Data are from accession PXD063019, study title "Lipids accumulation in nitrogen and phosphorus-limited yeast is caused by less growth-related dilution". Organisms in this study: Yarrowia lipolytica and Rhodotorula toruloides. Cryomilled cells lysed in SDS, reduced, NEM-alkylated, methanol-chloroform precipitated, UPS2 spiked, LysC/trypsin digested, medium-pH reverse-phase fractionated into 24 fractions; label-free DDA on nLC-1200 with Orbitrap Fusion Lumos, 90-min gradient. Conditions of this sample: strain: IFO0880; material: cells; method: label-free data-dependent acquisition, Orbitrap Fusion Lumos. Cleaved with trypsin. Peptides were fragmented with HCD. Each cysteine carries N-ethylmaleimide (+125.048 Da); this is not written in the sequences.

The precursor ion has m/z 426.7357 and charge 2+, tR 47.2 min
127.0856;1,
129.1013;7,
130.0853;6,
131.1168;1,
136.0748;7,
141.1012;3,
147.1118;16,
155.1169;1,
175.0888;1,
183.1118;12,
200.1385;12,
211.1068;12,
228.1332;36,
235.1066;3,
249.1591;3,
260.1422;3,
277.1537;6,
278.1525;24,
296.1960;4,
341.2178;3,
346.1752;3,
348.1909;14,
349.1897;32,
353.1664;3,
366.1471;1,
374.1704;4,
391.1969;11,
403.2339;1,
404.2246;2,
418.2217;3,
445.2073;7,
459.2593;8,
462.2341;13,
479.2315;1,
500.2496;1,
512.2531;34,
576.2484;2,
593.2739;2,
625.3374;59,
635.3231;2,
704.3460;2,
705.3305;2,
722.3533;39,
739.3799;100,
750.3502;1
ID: INLYAMK
Match probability: 99%
Calculated monoisotopic mass: 851.4575 Da | Explained intensity: 87% | Cleavages seen: 6 of 6 | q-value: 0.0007
Fragment assignments: 147.1118: y1 +K | 278.1525: y2 +M | 349.1897: y3 +A | 512.2531: y4 +Y | 625.3374: y5 +L | 739.3799: y6 +N | 228.1332: b2 +IN | 341.2178: b3 +L | 129.1013: y1-H2O | 130.0853: y1-NH3 | 260.1422: y2-H2O | 722.3533: y6-NH3 | 211.1068: b2-NH3 | 200.1385: a2 | 418.2217: parent-NH3²⁺ | 235.1066: internal-YA | 249.1591: internal-LY-CO | 277.1537: internal-LY | 348.1909: internal-LYA | 366.1471: internal-YAM | 391.1969: internal-NLY | 462.2341: internal-NLYA | 479.2315: internal-LYAM | 136.0748: immonium Y